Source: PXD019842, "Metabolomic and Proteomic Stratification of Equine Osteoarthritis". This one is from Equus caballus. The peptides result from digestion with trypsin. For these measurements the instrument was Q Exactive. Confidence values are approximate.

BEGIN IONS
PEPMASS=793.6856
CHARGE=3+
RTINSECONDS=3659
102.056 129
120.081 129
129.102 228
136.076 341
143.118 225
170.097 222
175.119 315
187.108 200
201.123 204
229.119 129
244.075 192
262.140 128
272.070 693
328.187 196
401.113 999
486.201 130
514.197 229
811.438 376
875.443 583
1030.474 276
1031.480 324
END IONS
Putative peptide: C(pyrocam)QEILSVDC(cam)STNNPSQM(ox)QLR
Estimated confidence: 30%
Competing matches: C(pyrocam)QEILSVDC(cam)STNNP(ox)SQMQLR (prob. 10%); other (prob. 60%)
Precursor neutral mass: 2378.035 Da
What each peak is, taking the likeliest candidate:
  102.056 imm. E
  175.119 y1
  187.108 int. SV
  201.123 int. LS
  244.075 a2
  272.070 b2
  401.113 b3
  486.201 a4
  514.197 b4
  811.438 y7-CH4SO
  875.443 y7